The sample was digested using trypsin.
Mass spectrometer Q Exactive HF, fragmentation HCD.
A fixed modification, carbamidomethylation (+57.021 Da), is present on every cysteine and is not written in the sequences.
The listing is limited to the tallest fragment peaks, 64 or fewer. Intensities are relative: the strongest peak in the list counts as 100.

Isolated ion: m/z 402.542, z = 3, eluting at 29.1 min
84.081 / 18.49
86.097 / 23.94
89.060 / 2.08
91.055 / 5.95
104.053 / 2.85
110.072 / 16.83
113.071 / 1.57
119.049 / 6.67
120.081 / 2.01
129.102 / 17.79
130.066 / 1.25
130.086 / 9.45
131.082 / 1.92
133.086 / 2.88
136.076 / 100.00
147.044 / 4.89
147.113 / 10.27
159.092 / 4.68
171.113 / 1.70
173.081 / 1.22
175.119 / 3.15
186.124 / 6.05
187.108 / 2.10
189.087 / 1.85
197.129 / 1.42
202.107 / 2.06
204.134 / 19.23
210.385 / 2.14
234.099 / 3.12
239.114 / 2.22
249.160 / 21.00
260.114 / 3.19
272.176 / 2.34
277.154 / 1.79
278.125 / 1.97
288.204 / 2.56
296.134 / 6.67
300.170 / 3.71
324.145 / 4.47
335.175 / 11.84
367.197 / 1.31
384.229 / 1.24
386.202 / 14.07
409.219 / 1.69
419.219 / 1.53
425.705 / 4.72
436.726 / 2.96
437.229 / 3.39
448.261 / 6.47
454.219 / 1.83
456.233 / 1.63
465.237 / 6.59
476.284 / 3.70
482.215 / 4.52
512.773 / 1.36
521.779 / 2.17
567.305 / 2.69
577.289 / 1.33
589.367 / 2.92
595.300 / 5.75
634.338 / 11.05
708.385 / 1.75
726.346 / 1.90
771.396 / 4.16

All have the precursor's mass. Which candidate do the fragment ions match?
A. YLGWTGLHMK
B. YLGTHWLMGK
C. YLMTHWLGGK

(B)

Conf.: almost certain
Explained peaks:
| m/z | ion |
|---|---|
| 136.076 | immonium Y |
| 86.097 | immonium L/I |
| 249.160 | a2+ |
| 204.134 | y2+ |
| 84.081 | immonium K-NH3 |
| 129.102 | y1-H2O+ |
| 110.072 | immonium H |
| 386.202 | y6++ |
| 335.175 | y3+ |
| 634.338 | y5+ |
| 147.113 | y1+ |
| 130.086 | y1-NH3+ |
| 296.134 | internal GTH |
| 465.237 | y8++ |
| 448.261 | y4+ |
| 186.124 | y2-H2O+ |
| 159.092 | immonium W |
| 482.215 | internal GTHW |
| 324.145 | internal HW |
| 771.396 | y6+ |
| 300.170 | internal WL |
| 437.229 | internal HWL |
| 436.726 | y7++ |
| 104.053 | immonium M |
| 272.176 | internal WL-CO |
| 239.114 | internal TH |
| 521.779 | y9++ |
| 187.108 | y2-NH3+ |
| 278.125 | internal GTH-H2O |
| 277.154 | b2+ |
| 171.113 | internal LG |
| 409.219 | internal LGTH |
| 456.233 | y8-H2O++ |
| 512.773 | y9-H2O++ |